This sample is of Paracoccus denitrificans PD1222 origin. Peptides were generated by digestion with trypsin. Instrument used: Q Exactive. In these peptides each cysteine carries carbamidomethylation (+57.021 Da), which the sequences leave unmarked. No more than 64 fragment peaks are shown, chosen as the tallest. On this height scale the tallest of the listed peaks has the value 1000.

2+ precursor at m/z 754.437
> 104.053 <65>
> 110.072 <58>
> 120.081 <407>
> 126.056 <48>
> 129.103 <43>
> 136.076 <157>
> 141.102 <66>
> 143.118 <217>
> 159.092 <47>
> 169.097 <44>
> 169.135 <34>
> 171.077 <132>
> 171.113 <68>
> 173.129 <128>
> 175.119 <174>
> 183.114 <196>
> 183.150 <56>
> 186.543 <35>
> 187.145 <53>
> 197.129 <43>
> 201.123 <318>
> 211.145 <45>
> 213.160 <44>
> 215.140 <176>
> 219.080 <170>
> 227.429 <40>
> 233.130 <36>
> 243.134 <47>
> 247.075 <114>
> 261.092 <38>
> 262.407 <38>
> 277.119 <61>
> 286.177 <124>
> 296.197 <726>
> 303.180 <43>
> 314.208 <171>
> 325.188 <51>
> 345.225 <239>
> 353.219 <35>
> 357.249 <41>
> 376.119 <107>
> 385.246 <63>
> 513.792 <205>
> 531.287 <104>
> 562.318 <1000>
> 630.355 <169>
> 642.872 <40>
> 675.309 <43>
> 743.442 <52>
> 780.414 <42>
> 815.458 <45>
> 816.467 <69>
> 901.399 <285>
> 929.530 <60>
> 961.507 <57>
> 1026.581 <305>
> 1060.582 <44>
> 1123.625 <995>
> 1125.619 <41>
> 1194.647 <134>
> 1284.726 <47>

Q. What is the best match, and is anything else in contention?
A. VTLAPPWLVADLGR
Conf.: 99%

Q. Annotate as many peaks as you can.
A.
562.32 → y10^2
1123.63 → y10
296.20 → b3-18
201.12 → b2
1026.58 → y9
345.23 → y3
143.12 → internal VA-28
513.79 → y9^2
183.11 → b2-18
215.14 → internal TL
175.12 → y1
314.21 → b3
630.36 → y6
173.13 → a2
286.18 → internal TLA
531.29 → y5
171.11 → internal VA
141.10 → internal AP-28
385.25 → b4
929.53 → y8
187.15 → internal TL-28
743.44 → y7
159.09 → imm(W)
169.10 → internal AP
213.16 → internal LV
197.13 → internal TL-18
357.25 → a4

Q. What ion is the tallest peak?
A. m/z: 562.318 | Ion: y10^2 | Description: the last 10 residues (PPWLVADLGR), charge 2+

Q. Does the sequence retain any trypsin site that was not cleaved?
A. No.

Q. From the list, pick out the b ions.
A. b2, b3 and b4.